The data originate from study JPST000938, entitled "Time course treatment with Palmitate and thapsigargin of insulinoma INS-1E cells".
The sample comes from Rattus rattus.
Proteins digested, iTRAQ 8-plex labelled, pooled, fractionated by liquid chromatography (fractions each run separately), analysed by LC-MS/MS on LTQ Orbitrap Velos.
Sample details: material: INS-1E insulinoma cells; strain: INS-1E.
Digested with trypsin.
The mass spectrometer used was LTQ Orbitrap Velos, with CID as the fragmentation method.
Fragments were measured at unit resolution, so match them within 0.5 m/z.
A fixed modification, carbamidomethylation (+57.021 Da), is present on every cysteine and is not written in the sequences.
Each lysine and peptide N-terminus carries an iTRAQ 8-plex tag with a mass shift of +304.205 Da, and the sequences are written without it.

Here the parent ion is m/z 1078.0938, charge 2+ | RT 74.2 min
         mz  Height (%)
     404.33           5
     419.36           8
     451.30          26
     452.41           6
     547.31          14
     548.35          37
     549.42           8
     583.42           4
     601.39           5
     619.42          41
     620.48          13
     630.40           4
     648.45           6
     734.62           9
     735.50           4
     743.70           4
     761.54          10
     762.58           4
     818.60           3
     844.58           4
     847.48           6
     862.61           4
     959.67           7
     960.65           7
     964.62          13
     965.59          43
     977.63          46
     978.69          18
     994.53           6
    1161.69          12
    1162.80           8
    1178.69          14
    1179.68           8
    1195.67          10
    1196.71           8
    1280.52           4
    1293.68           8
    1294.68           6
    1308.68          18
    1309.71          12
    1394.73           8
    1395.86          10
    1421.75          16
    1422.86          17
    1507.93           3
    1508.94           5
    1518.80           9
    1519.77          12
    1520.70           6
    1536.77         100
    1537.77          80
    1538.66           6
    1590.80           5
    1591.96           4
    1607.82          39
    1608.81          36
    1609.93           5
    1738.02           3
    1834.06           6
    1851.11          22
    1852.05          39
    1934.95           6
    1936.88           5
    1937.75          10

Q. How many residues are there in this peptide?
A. 13 residues.

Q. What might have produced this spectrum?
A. NQTLTDW(+31.99)LLDAPK
Estimated probability: 90%

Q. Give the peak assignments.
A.
- 451.30: y1 +K
- 548.35: y2 +P
- 619.42: y3 +A
- 734.62: y4 +D
- 847.48: y5 +L
- 960.65: y6 +L
- 1178.69: y7 +W(+31.99)
- 1293.68: y8 +D
- 1394.73: y9 +T
- 1507.93: y10 +L
- 419.36: b1 +N
- 547.31: b2 +Q
- 648.45: b3 +T
- 761.54: b4 +L
- 862.61: b5 +T
- 977.63: b6 +D
- 1195.67: b7 +W(+31.99)
- 1308.68: b8 +L
- 1421.75: b9 +L
- 1536.77: b10 +D
- 1607.82: b11 +A
- 601.39: y3-H2O
- 1161.69: y7-NH3
- 630.40: b3-H2O
- 844.58: b5-H2O
- 1518.80: b10-H2O
- 1519.77: b10-NH3
- 452.41: y1 isotope
- 549.42: y2 isotope
- 620.48: y3 isotope
- 735.50: y4 isotope
- 762.58: b4 isotope
- 978.69: b6 isotope
- 1162.80: y7-NH3 isotope
- 1179.68: y7 isotope
- 1196.71: b7 isotope
- 1294.68: y8 isotope
- 1309.71: b8 isotope
- 1422.86: b9 isotope
- 1520.70: b10-NH3 isotope
- 1537.77: b10 isotope

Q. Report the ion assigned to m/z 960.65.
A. m/z 960.65 is labelled y6, which refers to the last 6 residues (LLDAPK), charge 1+.

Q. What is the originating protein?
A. Synaptojanin-1 (Synj1, Q62910, Rattus norvegicus), residues 555 to 567.

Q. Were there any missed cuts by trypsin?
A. Missed sites: 0.